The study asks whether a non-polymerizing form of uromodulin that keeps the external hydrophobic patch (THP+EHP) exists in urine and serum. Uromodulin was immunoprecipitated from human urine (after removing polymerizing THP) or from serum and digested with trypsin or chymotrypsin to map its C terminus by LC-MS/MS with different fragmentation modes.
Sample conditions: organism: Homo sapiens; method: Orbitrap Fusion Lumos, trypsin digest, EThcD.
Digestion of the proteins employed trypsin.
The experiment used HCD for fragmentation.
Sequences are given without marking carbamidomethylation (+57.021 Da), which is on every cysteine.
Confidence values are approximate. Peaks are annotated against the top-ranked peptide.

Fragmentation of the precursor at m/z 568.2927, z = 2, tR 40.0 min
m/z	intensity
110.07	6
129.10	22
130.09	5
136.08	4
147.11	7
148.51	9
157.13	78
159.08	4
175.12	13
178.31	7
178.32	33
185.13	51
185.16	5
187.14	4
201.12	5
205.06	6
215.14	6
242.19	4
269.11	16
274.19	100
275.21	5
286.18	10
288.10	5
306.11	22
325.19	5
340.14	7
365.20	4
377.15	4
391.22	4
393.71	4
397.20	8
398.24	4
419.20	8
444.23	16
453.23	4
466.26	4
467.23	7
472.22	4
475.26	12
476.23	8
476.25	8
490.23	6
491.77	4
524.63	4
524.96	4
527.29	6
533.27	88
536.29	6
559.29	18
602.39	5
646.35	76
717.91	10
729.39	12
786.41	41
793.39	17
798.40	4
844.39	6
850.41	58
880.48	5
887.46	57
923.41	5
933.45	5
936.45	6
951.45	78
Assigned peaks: {"y1+ +R": 175.12, "y2+ +V": 274.19, "y4+ +SD": 476.25, "y5+ +G": 533.27, "y6+ +L": 646.35, "y7+ +M(+15.99)": 793.39, "y7++": 397.20, "y8+ +G": 850.41, "y9+ +T": 951.45, "y9++": 476.23, "b2+ +AL": 185.13, "b3+ +T": 286.18, "b5+ +GM(+15.99)": 490.23, "y7-CH4SO+": 729.39, "y7-CH4SO++": 365.20, "y8-CH4SO+": 786.41, "y9-CH4SO+": 887.46, "y9-H2O+": 933.45, "y9-CH4SO++": 444.23, "y9-H2O++": 467.23, "b4-H2O+": 325.19, "b5-H2O+": 472.22, "b9-CH4SO+": 798.40, "b9-H2O+": 844.39, "a2+": 157.13, "precursor-CH4SO++": 536.29, "precursor-H2O++": 559.29, "internal-TG": 159.08, "internal-LT-CO": 187.14, "internal-GM(+15.99)": 205.06, "internal-LT": 215.14, "internal-TGM(+15.99)-H2O": 288.10, "internal-TGM(+15.99)": 306.11, "internal-LTGM(+15.99)": 419.20}
Assignment: ALTGM(+15.99)LGSDVR 0.99
Mods: oxidation on M5 | Molecular formula: C46H82N14O17S | Precursor mass error: +0.5 ppm | Backbone bonds with an ion: 8 of 10 | Precursor neutral mass: 1134.571 Da